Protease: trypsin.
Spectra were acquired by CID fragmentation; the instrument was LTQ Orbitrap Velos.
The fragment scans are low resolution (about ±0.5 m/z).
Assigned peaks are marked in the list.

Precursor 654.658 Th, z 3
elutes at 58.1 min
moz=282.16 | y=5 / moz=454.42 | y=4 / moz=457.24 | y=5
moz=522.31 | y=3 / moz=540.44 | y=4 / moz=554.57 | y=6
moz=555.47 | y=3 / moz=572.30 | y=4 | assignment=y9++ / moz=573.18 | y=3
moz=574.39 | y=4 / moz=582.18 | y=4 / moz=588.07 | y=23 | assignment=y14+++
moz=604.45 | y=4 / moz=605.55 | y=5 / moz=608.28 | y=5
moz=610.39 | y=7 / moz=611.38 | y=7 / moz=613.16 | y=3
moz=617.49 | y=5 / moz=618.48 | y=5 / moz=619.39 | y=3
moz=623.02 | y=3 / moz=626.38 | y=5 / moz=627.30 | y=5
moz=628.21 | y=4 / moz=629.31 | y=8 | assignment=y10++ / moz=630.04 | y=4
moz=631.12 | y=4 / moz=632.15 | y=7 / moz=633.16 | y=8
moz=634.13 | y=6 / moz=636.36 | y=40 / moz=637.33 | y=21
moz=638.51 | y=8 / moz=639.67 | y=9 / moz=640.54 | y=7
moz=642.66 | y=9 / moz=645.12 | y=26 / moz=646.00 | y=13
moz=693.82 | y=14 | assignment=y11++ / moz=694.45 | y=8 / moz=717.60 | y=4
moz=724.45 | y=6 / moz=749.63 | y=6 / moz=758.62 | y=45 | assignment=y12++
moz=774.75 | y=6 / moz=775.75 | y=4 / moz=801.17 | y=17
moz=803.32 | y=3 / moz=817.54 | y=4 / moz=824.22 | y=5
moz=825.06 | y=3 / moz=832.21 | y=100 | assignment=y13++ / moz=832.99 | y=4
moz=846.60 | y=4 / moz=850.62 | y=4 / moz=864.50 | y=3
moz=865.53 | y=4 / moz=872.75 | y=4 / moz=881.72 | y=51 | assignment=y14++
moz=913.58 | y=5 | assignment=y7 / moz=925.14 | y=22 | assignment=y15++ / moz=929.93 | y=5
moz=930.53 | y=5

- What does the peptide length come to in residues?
  16 residues in total.

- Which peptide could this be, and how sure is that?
  LSVFEENTEPVIEHYR, 99%

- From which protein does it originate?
  Adenylate kinase (adk, A0A558G9H6), residues 165 to 180.